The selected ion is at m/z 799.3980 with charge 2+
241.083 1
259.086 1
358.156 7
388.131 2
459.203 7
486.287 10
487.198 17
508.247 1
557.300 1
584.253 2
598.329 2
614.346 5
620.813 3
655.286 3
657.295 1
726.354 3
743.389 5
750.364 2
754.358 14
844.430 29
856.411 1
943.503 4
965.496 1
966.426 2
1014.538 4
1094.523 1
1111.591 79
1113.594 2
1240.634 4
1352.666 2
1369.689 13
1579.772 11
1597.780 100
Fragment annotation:
486.287 y4+
614.346 y5+
743.389 y6+
844.430 y7+
943.503 y8+
1014.538 y9+
1111.591 y10+
1240.634 y11+
620.813 y11++
1369.689 y12+
358.156 b3+
487.198 b4+
584.253 b5+
655.286 b6+
754.358 b7+
726.354 y6-NH3+
1352.666 y12-NH3+
966.426 b9-H2O+
459.203 a4+
1597.780 p+
388.131 internal EEE
Possible peptides: {"VEEEPAVTEQPEIK": 0.99}
Modifications: none | Theoretical neutral mass: 1596.7883 Da | Share of listed intensity explained: 92% | Protein match: Mucin-7 (PDIGIT_LOCUS8812, A0A9W4UIQ4) | Taxon: Periconia digitata | Order not fixed by the main ion series: V1-E2, P11-K14

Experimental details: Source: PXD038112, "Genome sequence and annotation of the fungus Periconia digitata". Source organism: Periconia digitata. The sample: strain: Y3 (CNCM I-4278); material: mycelium. Digestion: trypsin. Instrument | timsTOF Pro.